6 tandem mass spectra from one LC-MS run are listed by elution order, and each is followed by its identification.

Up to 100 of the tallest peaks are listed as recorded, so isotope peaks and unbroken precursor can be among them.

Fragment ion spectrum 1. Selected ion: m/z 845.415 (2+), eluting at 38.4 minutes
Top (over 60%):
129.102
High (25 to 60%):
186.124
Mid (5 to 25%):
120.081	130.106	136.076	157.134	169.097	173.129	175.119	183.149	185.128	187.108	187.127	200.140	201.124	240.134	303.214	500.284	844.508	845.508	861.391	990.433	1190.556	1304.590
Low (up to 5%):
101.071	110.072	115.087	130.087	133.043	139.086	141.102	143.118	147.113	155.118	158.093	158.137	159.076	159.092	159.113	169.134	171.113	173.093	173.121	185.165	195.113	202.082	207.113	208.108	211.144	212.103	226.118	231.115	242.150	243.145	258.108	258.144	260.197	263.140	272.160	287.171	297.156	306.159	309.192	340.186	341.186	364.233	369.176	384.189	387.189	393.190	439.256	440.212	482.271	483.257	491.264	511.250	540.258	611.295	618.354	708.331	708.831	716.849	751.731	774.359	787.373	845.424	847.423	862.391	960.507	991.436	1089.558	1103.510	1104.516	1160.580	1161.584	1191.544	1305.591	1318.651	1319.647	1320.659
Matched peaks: 175.119 y1 +R, 306.159 y2 +M, 393.190 y3 +S, 540.258 y4 +F, 611.295 y5 +A, 774.359 y6 +Y, 861.391 y7 +S, 990.433 y8 +E, 1103.510 y9 +L, 1190.556 y10 +S, 1304.590 y11 +N, 716.849 y12^2 +K, 187.108 b2 +VS, 258.144 b3 +A, 500.284 b5 +KN, 158.093 y1-NH3, 708.331 y12-NH3^2, 787.373 y14-NH3^2, 169.097 b2-H2O, 240.134 b3-H2O, 482.271 b5-H2O, 483.257 b5-NH3, 159.113 a2, 287.171 internal SAK, 120.081 Imm-F, 136.076 Imm-Y, 708.831 y12-NH3^2+i, 862.391 y7+i, 991.436 y8+i, 1104.516 y9+i, 1305.591 y11+i
Putative peptide: VSAKNSLESYAFSMR
Assignment confidence: high
Order taken from the database: V1-S2

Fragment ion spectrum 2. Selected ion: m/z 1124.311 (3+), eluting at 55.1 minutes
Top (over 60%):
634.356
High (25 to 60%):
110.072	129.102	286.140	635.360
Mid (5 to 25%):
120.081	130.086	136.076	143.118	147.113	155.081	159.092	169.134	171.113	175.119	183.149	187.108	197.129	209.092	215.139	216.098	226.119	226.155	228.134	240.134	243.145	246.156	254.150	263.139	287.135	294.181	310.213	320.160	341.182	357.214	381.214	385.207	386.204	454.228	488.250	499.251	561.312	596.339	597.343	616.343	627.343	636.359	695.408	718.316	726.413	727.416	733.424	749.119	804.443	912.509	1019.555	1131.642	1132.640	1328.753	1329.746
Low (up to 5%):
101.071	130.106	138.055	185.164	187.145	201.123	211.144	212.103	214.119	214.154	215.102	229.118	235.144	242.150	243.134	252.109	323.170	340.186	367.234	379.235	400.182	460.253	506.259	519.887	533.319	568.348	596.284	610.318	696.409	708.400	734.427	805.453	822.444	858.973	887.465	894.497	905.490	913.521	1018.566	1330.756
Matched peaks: 147.113 y1 +K, 294.181 y2 +F, 381.214 y3 +S, 634.356 y6 +PGV, 733.424 y7 +V, 1019.555 y10 +SQA, 1132.640 y11 +I, 1328.753 y13 +PV, 171.113 b2 +GL, 286.140 b3 +D, 385.207 b4 +V, 499.251 b5 +N, 627.343 b6 +K, 726.413 b7 +V, 912.509 b9 +SV, 129.102 y1-H2O, 130.086 y1-NH3, 616.343 y6-H2O, 610.318 b6-NH3, 708.400 b7-H2O, 894.497 b9-H2O, 143.118 a2, 357.214 a4, 155.081 internal PG, 169.134 internal VP-CO, 183.149 internal IP-CO, 187.108 internal VS, 187.145 internal TI-CO, 197.129 internal VP, 201.123 internal VT, 211.144 internal IP, 214.119 internal VN, 215.102 internal DV, 215.139 internal TI, 216.098 internal SQ, 228.134 internal IGG, 229.118 internal LD, 243.145 internal NK, 252.109 internal GGH, 254.150 internal VPG, 287.135 internal SQA, 310.213 internal PVI, 341.182 internal PGVS, 367.234 internal PVIG, 386.204 internal SQAV, 488.250 internal PGVSF, 561.312 internal PVIGGH, 596.339 internal PVISQA, 101.071 Imm-Q, 110.072 Imm-H, 120.081 Imm-F, 130.106 y1-H2O+i, 597.343 internal PVISQA+i, 635.360 y6+i, 636.359 y6+2i, 727.416 b7+i, 734.427 y7+i, 913.521 b9+i, 1329.746 y13+i, 1330.756 y13+2i
Putative peptide: GLDVNKVSVPVIGGHSGVTIIPVISQAVPGVSFK
Assignment confidence: fairly high
Order taken from the database: G1-L2, S8-V9, P10-I21, P22-V23, S25-A27, P29-V31

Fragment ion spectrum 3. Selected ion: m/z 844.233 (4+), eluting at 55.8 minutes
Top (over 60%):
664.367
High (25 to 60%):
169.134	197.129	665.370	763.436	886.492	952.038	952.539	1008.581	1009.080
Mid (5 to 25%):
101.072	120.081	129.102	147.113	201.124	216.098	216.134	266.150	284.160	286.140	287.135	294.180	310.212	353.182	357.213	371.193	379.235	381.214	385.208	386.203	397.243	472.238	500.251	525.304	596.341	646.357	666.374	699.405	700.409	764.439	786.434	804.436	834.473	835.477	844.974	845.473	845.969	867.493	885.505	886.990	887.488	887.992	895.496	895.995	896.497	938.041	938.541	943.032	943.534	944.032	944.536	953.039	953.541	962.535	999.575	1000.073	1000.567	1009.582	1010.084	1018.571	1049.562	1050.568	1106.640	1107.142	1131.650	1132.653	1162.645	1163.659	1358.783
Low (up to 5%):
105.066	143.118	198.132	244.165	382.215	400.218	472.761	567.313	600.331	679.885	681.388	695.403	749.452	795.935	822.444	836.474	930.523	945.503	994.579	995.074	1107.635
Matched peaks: 147.113 y1 +K, 294.180 y2 +F, 381.214 y3 +S, 567.313 y5 +SV, 284.160 y5^2, 664.367 y6 +P, 763.436 y7 +V, 834.473 y8 +A, 962.535 y9 +Q, 1049.562 y10 +S, 1162.645 y11 +I, 1358.783 y13 +PV, 679.885 y13^2, 286.140 b3 +GLD, 385.208 b4 +V, 472.238 b5 +S, 600.331 b6 +K, 699.405 b7 +V, 786.434 b8 +S, 885.505 b9 +V, 895.496 b19^2, 952.038 b20^2 +I, 1008.581 b21^2 +I, 1106.640 b23^2 +PV, 129.102 y1-H2O, 646.357 y6-H2O, 945.503 y9-NH3, 472.761 y9-H2O^2, 681.388 b7-H2O, 867.493 b9-H2O, 886.492 b19-H2O^2, 943.032 b20-H2O^2, 999.575 b21-H2O^2, 1000.073 b21-NH3^2, 143.118 a2, 357.213 a4, 169.134 internal VP-CO, 197.129 internal VP, 201.124 internal VT, 216.098 internal SQ, 216.134 internal SK, 287.135 internal SQA, 310.212 internal PVI, 371.193 internal PSVS, 386.203 internal SQAV, 397.243 internal PVIS, 400.218 internal ISQA, 525.304 internal PVISQ, 596.341 internal PVISQA, 101.072 Imm-Q, 120.081 Imm-F, 198.132 internal VP+i, 382.215 y3+i, 665.370 y6+i, 666.374 y6+2i, 700.409 b7+i, 764.439 y7+i, 835.477 y8+i, 836.474 y8+2i, 886.990 b19-H2O^2+i, 887.488 b19-H2O^2+2i, 887.992 b19-H2O^2+3i, 895.995 b19^2+i, 896.497 b19^2+2i, 943.534 b20-H2O^2+i, 944.032 b20-H2O^2+2i, 944.536 b20-H2O^2+3i, 952.539 b20^2+i, 953.039 b20^2+2i, 953.541 b20^2+3i, 1000.567 b21-NH3^2+i, 1009.080 b21^2+i, 1009.582 b21^2+2i, 1010.084 b21^2+3i, 1050.568 y10+i, 1107.142 b23^2+i, 1107.635 b23^2+2i
Putative peptide: GLDVSKVSVPVIGGHSGVTIIPVISQAVPSVSFK
Assignment confidence: high
Order taken from the database: G1-D3, P10-T19, P22-V23, S30-V31

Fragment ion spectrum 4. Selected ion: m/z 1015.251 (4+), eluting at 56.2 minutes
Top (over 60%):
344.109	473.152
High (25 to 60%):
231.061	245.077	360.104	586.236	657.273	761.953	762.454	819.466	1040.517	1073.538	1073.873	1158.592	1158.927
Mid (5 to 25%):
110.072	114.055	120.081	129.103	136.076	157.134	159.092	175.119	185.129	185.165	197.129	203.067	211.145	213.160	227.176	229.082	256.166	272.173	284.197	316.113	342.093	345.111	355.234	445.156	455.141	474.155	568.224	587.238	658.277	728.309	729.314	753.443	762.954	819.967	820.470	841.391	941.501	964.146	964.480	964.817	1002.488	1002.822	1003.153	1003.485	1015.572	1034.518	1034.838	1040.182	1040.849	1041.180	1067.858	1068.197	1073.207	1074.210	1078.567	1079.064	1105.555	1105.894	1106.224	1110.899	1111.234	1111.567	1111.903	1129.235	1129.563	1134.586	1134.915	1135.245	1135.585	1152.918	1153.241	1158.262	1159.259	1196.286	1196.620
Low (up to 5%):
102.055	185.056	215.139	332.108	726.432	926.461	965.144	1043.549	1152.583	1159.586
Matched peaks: 175.119 y1 +R, 272.173 y2 +P, 726.432 y13^2, 761.953 y14^2 +A, 819.466 y15^2 +D, 1078.567 y21^2, 964.146 y28^3, 1002.488 y29^3 +D, 1040.182 y30^3 +I, 1073.207 y31^3 +V, 1110.899 y32^3 +L, 1134.586 y33^3 +A, 1158.262 y34^3 +A, 114.055 b1 +[Acetyl]-A, 229.082 b2 +D, 344.109 b3 +D, 473.152 b4 +E, 586.236 b5 +I, 657.273 b6 +A, 728.309 b7 +A, 841.391 b8 +L, 753.443 y14-NH3^2, 455.141 b4-H2O, 568.224 b5-H2O, 316.113 a3, 445.156 a4, 157.134 internal IA-CO, 185.129 internal IA, 185.165 internal LV-CO, 203.067 internal DD-CO, 213.160 internal LV, 231.061 internal DD, 245.077 internal DE, 256.166 internal IAA, 284.197 internal ALV, 342.093 internal DDE-H2O, 355.234 internal AALV, 360.104 internal DDE, 102.055 Imm-E, 120.081 Imm-F, 345.111 b3+i, 474.155 b4+i, 587.238 b5+i, 658.277 b6+i, 729.314 b7+i, 762.454 y14^2+i, 762.954 y14^2+2i, 819.967 y15^2+i, 820.470 y15^2+2i, 964.480 y28^3+i, 964.817 y28^3+2i, 965.144 y28^3+3i, 1002.822 y29^3+i, 1003.153 y29^3+2i, 1003.485 y29^3+3i, 1040.517 y30^3+i, 1040.849 y30^3+2i, 1041.180 y30^3+3i, 1073.538 y31^3+i, 1073.873 y31^3+2i, 1074.210 y31^3+3i, 1079.064 y21^2+i, 1111.234 y32^3+i, 1111.567 y32^3+2i, 1111.903 y32^3+3i, 1134.915 y33^3+i, 1135.245 y33^3+2i, 1135.585 y33^3+3i, 1158.592 y34^3+i, 1158.927 y34^3+2i, 1159.259 y34^3+3i
Putative peptide: [Acetyl]-ADDEIAALVIDNGSGMC[Carbamidomethyl]KAGFAGDDAPRAVFPSIVGRPR
Assignment confidence: high
Order taken from the database: N12-K18, A19-D24, P27-R37

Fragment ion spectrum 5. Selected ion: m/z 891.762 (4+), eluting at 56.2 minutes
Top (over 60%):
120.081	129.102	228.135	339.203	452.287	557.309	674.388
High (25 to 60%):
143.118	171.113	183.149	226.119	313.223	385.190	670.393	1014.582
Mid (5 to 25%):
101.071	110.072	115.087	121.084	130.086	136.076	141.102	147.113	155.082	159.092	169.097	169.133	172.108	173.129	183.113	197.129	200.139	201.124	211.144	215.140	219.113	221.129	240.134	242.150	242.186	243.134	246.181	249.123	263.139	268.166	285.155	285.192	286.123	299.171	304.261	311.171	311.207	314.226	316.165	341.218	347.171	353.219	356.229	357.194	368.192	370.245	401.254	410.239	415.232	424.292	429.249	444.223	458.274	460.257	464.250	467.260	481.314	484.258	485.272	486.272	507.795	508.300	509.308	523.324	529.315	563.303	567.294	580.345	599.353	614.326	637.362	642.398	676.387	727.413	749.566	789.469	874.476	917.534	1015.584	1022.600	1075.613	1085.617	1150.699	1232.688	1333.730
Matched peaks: 147.113 y1 +K, 246.181 y2 +V, 563.303 y5 +STE, 676.387 y6 +L, 789.469 y7 +I, 917.534 y8 +Q, 1014.582 y9 +P, 507.795 y9^2, 1085.617 y10 +A, 1232.688 y11 +F, 1333.730 y12 +T, 171.113 b2 +IG, 228.135 b3 +G, 341.218 b4 +I, 129.102 y1-H2O, 130.086 y1-NH3, 580.345 b7-H2O, 143.118 a2, 200.139 a3, 313.223 a4, 285.155 internal GGIG, 286.123 internal PGM, 316.165 internal FAP, 339.203 internal PQI, 353.219 internal VPVG, 385.190 internal PGMV, 410.239 internal APQI, 444.223 internal FAPQ, 452.287 internal PQIL, 484.258 internal PGMVV, 101.071 Imm-Q, 120.081 Imm-F, 121.084 Imm-F+i, 314.226 a4+i, 508.300 y9^2+i, 1015.584 y9+i
Putative peptide: IGGIGTVPVGRVETGILKPGMVVTFAPQILSTEVK
Assignment confidence: fairly high
Order taken from the database: I1-G2, G5-V23, S31-E33

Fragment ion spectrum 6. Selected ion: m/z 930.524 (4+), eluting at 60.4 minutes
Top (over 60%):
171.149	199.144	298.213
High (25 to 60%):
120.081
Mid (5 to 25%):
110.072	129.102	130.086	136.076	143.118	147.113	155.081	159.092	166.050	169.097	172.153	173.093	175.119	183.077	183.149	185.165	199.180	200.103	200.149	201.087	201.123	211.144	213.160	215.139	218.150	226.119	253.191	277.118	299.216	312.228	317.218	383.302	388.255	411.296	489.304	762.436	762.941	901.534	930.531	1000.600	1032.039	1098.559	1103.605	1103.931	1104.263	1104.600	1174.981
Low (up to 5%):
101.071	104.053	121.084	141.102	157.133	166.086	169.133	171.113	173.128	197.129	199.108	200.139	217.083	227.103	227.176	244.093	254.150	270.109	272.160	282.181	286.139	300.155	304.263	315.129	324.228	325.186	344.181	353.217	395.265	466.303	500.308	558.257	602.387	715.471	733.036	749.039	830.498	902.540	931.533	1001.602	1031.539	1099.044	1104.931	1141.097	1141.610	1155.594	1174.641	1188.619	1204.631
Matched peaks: 147.113 y1 +K, 218.150 y2 +A, 317.218 y3 +V, 388.255 y4 +A, 489.304 y5 +T, 602.387 y6 +I, 715.471 y7 +L, 830.498 y8 +D, 901.534 y9 +A, 1000.600 y10 +V, 1103.605 y32^3, 199.144 b2 +VV, 298.213 b3 +V, 411.296 b4 +I, 129.102 y1-H2O, 130.086 y1-NH3, 200.139 y2-H2O, 201.123 y2-NH3, 171.149 a2, 383.302 a4, 141.102 internal PA-CO, 143.118 internal GI-CO, 155.081 internal PG, 169.097 internal PA, 169.133 internal VP-CO, 171.113 internal GI, 173.093 internal TA, 183.149 internal IP-CO, 185.165 internal VI-CO, 197.129 internal VP, 199.180 internal LI-CO, 211.144 internal IP, 213.160 internal VI, 215.139 internal IT, 226.119 internal PAG, 227.176 internal LI, 254.150 internal GVP, 272.160 internal TAV, 282.181 internal IPA, 286.139 internal VAD, 300.155 internal ADL, 312.228 internal VVI, 325.186 internal PAGV, 104.053 Imm-M, 120.081 Imm-F, 121.084 Imm-F+i, 172.153 a2+i, 299.216 b3+i, 902.540 y9+i, 1001.602 y10+i, 1103.931 y32^3+i, 1104.263 y32^3+2i, 1104.600 y32^3+3i
Putative peptide: VVVIPAGVPRKPGMTRDDLFNTNAGIVADLITAVAK
Assignment confidence: fairly high
Order taken from the database: P5-I26

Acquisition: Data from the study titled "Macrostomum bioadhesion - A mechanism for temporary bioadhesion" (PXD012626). Origin (species): Macrostomum lignano. Sample details: strain: DV1. Proteolysis was carried out with trypsin. Acquisition details: instrument Q Exactive, fragmentation HCD.